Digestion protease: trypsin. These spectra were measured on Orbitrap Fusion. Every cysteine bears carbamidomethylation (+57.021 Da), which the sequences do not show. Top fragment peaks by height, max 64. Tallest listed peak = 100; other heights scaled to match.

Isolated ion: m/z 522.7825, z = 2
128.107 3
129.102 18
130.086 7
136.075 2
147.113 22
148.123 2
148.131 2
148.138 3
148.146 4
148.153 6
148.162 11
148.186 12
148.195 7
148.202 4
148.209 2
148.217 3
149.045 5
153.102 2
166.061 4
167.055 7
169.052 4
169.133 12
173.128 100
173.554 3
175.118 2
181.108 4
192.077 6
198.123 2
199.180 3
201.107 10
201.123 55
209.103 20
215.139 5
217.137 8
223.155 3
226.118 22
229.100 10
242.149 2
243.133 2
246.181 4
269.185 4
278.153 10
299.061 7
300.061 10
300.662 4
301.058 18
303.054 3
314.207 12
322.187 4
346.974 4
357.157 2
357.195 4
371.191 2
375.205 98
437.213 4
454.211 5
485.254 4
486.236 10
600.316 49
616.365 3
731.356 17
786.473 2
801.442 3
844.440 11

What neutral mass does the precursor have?
First m/z − 1.00728, then × 2: 1043.550 Da.

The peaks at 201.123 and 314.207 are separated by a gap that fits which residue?
The two peaks differ by 113.084; this matches leucine or isoleucine (L/I), residue mass 113.084.

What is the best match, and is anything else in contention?
SLLMPQPMK
Probability: 0.99

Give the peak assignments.
y1 = 147.113, y2 = 278.153, y3 = 375.205, y5 = 600.316, y5²⁺ = 300.662, y6 = 731.356, y7 = 844.440, b2 = 201.123, b3 = 314.207, y1-H2O = 129.102, y1-NH3 = 130.086, y3-H2O = 357.195, y4-H2O = 485.254, y4-NH3 = 486.236, a2 = 173.128, internal-PQ-CO = 198.123, internal-MP-CO = 201.107, internal-PQ = 226.118, internal-MP = 229.100, internal-MPQ = 357.157, internal-MPQP = 454.211
Likely co-fragmented peptide: AHIDKLTGILQEVK/3 at m/z 522.31, with b2 = 209.103, y2 = 246.181, b3 = 322.187, b4 = 437.213, y5 = 616.365, y7 = 786.473